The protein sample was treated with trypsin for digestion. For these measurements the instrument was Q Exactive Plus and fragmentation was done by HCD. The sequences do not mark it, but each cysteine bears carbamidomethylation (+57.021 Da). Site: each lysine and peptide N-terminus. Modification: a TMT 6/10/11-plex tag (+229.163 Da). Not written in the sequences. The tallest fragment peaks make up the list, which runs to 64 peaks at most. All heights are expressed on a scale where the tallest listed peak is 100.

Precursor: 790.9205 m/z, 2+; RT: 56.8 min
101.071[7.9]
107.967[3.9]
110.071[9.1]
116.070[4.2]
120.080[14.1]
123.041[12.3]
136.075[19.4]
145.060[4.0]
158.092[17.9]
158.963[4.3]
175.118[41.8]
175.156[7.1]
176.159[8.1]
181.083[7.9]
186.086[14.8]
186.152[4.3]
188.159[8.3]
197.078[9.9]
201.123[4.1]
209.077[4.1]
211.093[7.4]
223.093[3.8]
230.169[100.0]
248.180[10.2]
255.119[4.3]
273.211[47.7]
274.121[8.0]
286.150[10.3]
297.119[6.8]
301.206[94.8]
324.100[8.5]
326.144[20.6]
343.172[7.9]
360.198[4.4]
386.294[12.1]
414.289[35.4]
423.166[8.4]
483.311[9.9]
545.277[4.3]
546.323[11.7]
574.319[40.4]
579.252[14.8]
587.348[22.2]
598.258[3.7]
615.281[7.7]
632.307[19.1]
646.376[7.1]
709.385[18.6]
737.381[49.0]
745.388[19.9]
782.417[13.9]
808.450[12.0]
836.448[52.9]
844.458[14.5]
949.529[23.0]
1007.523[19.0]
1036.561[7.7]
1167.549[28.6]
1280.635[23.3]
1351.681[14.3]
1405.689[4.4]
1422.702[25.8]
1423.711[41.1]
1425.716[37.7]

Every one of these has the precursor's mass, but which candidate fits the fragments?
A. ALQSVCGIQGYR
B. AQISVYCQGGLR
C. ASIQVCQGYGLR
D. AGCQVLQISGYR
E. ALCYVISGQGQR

E: ALCYVISGQGQR.

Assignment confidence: secure, 99%
Peak identities:
101.071 → imm Q
136.075 → imm Y
145.060 → internal SG
158.092 → y1-NH3
175.118 → y1
186.086 → internal GQ
201.123 → internal IS
230.169 → cleaved tag
273.211 → a1
274.121 → internal LC
286.150 → y2-NH3
301.206 → b1
324.100 → internal CY
343.172 → y3-NH3
360.198 → y3
386.294 → a2
414.289 → b2
423.166 → internal CYV
545.277 → y5
546.323 → a3
574.319 → b3
615.281 → y6-NH3
632.307 → y6
709.385 → a4
737.381 → b4
745.388 → y7
808.450 → a5
836.448 → b5
844.458 → y8
949.529 → b6
1007.523 → y9
1036.561 → b7
1167.549 → y10
1280.635 → y11